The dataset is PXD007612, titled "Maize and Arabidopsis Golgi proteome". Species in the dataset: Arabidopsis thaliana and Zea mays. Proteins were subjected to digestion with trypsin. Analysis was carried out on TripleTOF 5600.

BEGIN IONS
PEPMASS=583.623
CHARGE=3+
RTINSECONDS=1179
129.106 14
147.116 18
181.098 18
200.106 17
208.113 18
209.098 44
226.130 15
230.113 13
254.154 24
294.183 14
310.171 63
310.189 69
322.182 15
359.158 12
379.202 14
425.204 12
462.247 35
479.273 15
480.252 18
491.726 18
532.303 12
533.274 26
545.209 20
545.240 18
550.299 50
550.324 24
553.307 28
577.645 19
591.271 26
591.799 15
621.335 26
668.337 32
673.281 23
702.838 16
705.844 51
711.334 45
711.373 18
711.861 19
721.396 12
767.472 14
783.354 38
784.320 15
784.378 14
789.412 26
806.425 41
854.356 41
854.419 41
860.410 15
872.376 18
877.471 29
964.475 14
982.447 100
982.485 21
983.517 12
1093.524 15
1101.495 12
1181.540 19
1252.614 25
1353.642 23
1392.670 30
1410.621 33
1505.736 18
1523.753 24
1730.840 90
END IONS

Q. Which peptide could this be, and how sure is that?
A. QPIGTAAQGAADDKDYK, firm

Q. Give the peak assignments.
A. 982.447 = y9; 310.171 = y2; 705.844 = y14^2; 550.299 = b6-H2O; 711.334 = b15-H2O^2; 209.098 = b2-NH3; 854.419 = y7; 806.425 = b9-H2O; 783.354 = y6; 1410.621 = y14; 668.337 = y5; 1392.670 = y14-H2O; 877.471 = b10-H2O; 553.307 = y4; 591.271 = y11^2; 621.335 = b7-H2O; 1252.614 = y12; 1523.753 = y15; 1353.642 = y13; 711.861 = b15-NH3^2; 1181.540 = y11; 1505.736 = y15-H2O; 480.252 = b5-NH3; 147.116 = y1; 208.113 = b2-H2O; 491.726 = y9^2; 200.106 = int. AQ; 322.182 = b3-NH3; 479.273 = b5-H2O; 1093.524 = y10-NH3; 379.202 = b4-NH3; 964.475 = y9-H2O; 129.106 = y1-H2O; 230.113 = int. GTA; 359.158 = int. DDK; 425.204 = y3

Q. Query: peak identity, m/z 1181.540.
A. The identity of the m/z 1181.540 peak is y11: the last 11 residues (AQGAADDKDYK), charge 1+.

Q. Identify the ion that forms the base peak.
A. Peak m/z 982.447 -> y9: the last 9 residues (GAADDKDYK), charge 1+.

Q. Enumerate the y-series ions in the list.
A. y1, y2, y3, y4, y5, y6, y7, y9, y11, y12, y13, y14 and y15.

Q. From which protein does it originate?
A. Aquaporin PIP1-2 (PIP1-2, Q9XF59, Zea mays), residues 19 to 35; number of other genes with the same peptide: 5.